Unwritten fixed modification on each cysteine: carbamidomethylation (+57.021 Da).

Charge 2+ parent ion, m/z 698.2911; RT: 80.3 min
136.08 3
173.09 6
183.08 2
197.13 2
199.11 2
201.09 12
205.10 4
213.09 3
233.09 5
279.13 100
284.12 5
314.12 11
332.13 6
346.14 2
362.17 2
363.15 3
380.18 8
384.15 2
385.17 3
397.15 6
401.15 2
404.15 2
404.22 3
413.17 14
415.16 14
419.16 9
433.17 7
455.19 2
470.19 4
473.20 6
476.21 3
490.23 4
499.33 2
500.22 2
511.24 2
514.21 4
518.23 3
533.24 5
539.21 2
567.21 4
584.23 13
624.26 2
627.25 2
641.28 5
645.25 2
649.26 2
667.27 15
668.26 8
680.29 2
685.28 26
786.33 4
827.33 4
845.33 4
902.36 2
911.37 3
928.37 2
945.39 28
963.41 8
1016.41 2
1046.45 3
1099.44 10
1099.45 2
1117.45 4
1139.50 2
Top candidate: EAMTPDAEGNTPY
P(correct): 99%
Theoretical neutral mass: 1394.5660 Da
Explained intensity: 69%
Backbone bonds with an ion: 9 of 12
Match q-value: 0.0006
Observed mass: 1394.568 Da
Peptide ends: one end was not made by the enzyme
Interpreted peaks: 279.13 y2, 380.18 y3, 680.29 y6, 963.41 y9, 201.09 b2, 332.13 b3, 433.17 b4, 645.25 b6, 845.33 b8, 902.36 b9, 1117.45 b11, 362.17 y3-H2O, 476.21 y4-H2O, 533.24 y5-H2O, 945.39 y9-H2O, 1046.45 y10-H2O, 183.08 b2-H2O, 314.12 b3-H2O, 415.16 b4-H2O, 627.25 b6-H2O, 827.33 b8-H2O, 1099.44 b11-H2O, 173.09 a2, 199.11 int. TP, 205.10 int. MT-CO, 213.09 int. PD, 233.09 int. MT, 284.12 int. PDA, 385.17 int. TPDA, 413.17 int. PDAE, 470.19 int. PDAEG, 584.23 int. PDAEGN, 136.08 Imm-Y

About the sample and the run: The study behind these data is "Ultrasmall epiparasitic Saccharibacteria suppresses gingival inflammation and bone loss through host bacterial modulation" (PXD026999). The analysed material came from Schaalia odontolytica. The study asks how association with the ultrasmall epibiont Saccharibacteria (TM7) changes its host bacterium Schaalia odontolytica XH001 and its ability to induce periodontal inflammation. Cell wall proteomes of XH001 cultures with and without the TM7 epibiont (5 biological replicates each) were compared by nanoLC-MS/MS. Experimental condition: material: cell wall; medium: brain heart infusion (BHI) broth; time: 24 h growth; extract: mutanolysin-released cell wall proteins. Proteolysis: trypsin. Run on Orbitrap Fusion.